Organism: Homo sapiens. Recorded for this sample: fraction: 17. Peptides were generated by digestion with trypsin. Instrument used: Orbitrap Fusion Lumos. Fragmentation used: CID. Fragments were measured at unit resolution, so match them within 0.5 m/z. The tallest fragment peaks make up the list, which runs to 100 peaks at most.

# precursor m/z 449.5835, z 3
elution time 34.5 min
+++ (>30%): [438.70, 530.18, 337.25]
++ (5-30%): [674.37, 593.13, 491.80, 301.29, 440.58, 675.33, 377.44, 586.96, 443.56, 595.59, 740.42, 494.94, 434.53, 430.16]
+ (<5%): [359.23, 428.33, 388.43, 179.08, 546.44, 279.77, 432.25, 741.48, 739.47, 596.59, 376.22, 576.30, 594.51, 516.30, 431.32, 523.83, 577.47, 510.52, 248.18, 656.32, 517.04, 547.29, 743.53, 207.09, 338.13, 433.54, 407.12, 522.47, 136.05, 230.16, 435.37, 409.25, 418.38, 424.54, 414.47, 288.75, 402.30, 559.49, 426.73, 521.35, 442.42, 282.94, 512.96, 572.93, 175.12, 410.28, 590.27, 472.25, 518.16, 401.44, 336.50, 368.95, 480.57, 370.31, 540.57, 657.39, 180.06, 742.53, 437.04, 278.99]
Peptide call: (tmt)-ATRDPFAPSR
Conf.: very strong, 98%
Could also be: none
Modifications: a TMT 6/10/11-plex tag on the N-terminus
Chemical formula: C56[13C]4H96N17[15N]O17
Precursor mass error: -1.4 ppm
Share of listed intensity explained: 42%
Cleavages seen: 5 of 9
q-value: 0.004
Species: Homo sapiens
Neutral mass: 1345.729 Da
Annotation: 359.23 y3 | 430.16 y4 | 674.37 y6 | 523.83 y9^2 | 301.29 b1 | 337.25 b4^2 | 494.94 b7^2 | 586.96 b9^2 | 530.18 a3 | 675.33 y6 isotope